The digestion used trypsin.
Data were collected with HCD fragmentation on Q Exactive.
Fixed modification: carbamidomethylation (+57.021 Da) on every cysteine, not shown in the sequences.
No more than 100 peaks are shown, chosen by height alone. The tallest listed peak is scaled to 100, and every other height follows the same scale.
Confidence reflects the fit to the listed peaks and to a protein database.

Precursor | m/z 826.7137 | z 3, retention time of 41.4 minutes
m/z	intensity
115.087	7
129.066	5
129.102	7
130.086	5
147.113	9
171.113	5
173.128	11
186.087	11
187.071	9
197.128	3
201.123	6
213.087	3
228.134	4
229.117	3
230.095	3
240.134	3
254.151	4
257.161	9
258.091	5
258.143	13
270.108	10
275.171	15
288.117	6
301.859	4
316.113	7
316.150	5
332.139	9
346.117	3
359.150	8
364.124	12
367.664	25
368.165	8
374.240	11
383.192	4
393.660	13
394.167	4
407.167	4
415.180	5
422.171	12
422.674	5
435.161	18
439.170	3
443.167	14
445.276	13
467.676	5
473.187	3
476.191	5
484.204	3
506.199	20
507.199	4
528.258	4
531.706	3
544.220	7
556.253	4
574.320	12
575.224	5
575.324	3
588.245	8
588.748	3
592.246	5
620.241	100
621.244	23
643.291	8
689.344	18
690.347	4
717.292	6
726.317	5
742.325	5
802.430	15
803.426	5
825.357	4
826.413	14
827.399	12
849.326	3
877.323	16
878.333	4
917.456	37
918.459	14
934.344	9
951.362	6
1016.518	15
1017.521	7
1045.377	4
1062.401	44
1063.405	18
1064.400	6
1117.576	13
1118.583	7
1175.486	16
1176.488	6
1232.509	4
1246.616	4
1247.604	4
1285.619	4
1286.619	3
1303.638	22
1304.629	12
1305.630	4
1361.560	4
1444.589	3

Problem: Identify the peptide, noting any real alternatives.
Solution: (-17.03)-QDHAANPCGQIGETVDLDEAVQK - 0.99

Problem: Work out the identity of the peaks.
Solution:
ion	m/z
y(1) +K	147.11
y(2) +Q	275.17
y(3) +V	374.24
y(4) +A	445.28
y(5) +E	574.32
y(6) +D	689.34
y(7) +L	802.43
y(8) +D	917.46
y(9) +V	1016.52
y(10) +T	1117.58
y(11) +E	1246.62
y(12) +G	1303.64
b(3) +(-17.03)-QDH	364.12
b(4) +A	435.16
b(5) +A	506.20
b(6) +N	620.24
b(7) +P	717.29
b(7)^2	359.15
b(8) +C	877.32
b(8)^2	439.17
b(9) +G	934.34
b(9)^2	467.68
b(10) +Q	1062.40
b(10)^2	531.71
b(11) +I	1175.49
b(11)^2	588.25
b(12) +G	1232.51
b(13) +E	1361.56
y(1)-18	129.10
y(1)-17	130.09
y(2)-18	257.16
y(2)-17	258.14
y(12)-18	1285.62
b(3)-18	346.12
b(10)-17	1045.38
b(14)-18	1444.59
a(4)	407.17
a(6)	592.25
a(8)	849.33
int(IG)	171.11
int(TV-28)	173.13
int(AN)	186.09
int(GE)	187.07
int(TV)	201.12
int(VQ)	228.13
int(DL)	229.12
int(PC-28)	230.10
int(PC)	258.09
int(GET-18)	270.11
int(GET)	288.12
int(DEA)	316.11
int(TVD)	316.15
int(DEAV)	415.18
int(ANPC)	443.17
int(DLDE)	473.19
int(PCGQI)	556.25
b(5) iso1	507.20
y(5) iso1	575.32
b(11)^2 iso1	588.75
b(6) iso1	621.24
y(6) iso1	690.35
y(7) iso1	803.43
b(8) iso1	878.33
y(8) iso1	918.46
y(9) iso1	1017.52
b(10) iso1	1063.41
b(10) iso2	1064.40
y(10) iso1	1118.58
b(11) iso1	1176.49
y(12)-18 iso1	1286.62

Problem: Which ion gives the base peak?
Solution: The peak at m/z 620.241 is the ion b(6), which here means the first 6 residues (QDHAAN), charge 1+.

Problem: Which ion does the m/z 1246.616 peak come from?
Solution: The ion at m/z 1246.616 is y(11), corresponding to the last 11 residues (ETVDLDEAVQK), charge 1+.

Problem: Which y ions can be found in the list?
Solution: y1, y2, y3, y4, y5, y6, y7, y8, y9, y10, y11 and y12.

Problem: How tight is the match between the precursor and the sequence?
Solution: +2.6 ppm, based on a calculated m/z of 826.7116.